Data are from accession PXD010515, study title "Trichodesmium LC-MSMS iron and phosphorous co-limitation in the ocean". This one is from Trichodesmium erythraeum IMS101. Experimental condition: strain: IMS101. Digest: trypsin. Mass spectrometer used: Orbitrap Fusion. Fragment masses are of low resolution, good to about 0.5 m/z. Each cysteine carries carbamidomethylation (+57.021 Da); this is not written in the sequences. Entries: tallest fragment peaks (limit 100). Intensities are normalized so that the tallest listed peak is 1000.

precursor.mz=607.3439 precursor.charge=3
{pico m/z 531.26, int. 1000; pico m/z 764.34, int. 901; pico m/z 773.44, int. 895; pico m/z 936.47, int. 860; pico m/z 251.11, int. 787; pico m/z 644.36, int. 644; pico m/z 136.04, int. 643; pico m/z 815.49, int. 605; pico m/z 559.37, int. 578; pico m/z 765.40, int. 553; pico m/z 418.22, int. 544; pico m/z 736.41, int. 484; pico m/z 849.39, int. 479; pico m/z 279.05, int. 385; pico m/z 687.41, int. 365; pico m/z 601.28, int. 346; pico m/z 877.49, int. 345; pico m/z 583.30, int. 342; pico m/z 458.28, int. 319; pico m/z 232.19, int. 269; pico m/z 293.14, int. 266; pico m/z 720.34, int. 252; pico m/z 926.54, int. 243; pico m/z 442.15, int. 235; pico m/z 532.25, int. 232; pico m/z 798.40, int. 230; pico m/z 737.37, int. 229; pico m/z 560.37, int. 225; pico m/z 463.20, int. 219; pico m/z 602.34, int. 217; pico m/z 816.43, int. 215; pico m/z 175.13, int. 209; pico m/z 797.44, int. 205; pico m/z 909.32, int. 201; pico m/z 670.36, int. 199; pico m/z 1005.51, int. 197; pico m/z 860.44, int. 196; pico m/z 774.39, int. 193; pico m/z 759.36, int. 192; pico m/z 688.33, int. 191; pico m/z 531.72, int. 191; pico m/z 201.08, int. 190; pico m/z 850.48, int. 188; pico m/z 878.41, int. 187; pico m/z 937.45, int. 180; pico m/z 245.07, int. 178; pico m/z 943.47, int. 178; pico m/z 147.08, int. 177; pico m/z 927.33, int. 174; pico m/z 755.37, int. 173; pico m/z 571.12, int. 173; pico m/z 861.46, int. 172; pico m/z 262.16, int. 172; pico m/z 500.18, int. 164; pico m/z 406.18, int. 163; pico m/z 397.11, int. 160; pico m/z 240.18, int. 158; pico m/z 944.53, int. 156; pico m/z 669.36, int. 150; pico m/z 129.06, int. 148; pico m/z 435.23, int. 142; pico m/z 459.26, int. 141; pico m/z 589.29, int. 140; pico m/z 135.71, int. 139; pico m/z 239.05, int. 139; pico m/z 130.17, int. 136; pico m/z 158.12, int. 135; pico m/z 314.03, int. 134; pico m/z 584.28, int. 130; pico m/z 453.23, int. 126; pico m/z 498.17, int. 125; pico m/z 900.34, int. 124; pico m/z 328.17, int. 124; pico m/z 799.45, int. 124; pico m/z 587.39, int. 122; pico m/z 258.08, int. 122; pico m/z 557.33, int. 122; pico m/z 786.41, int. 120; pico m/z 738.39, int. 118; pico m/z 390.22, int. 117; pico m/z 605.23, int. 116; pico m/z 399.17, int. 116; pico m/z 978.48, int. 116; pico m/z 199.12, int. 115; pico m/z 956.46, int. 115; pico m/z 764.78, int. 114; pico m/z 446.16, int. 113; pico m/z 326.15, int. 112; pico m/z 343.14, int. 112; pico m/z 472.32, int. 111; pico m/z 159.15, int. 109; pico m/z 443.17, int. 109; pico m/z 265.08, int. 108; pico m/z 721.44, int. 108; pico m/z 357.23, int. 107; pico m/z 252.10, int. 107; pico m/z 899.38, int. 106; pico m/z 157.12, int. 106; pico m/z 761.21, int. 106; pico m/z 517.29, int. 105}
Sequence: RPFVTYIQQQTLIGR
Probability: 99%
Mods: none
Calculated monoisotopic mass: 1819.0105 Da
Precursor mass error: -0.3 ppm
Order not fixed by the main ion series: R1-F3, T5-Y6
Peaks accounted for: 129.06 is a1; 136.04 is Imm-Y; 157.12 is y1-H2O; 158.12 is y1-NH3; 175.13 is y1; 201.08 is b3^2; 232.19 is y2; 251.11 is b4^2; 328.17 is y3-NH3; 458.28 is y4; 472.32 is y8^2 or a4; 559.37 is y5; 560.37 is y5 13C; 583.30 is b5-H2O; 669.36 is y6-H2O; 670.36 is y6-NH3; 687.41 is y6; 688.33 is y6 13C; 764.34 is b6; 815.49 is y7; 816.43 is y7 13C; 877.49 is b7; 878.41 is b7 13C; 943.47 is y8; 1005.51 is b8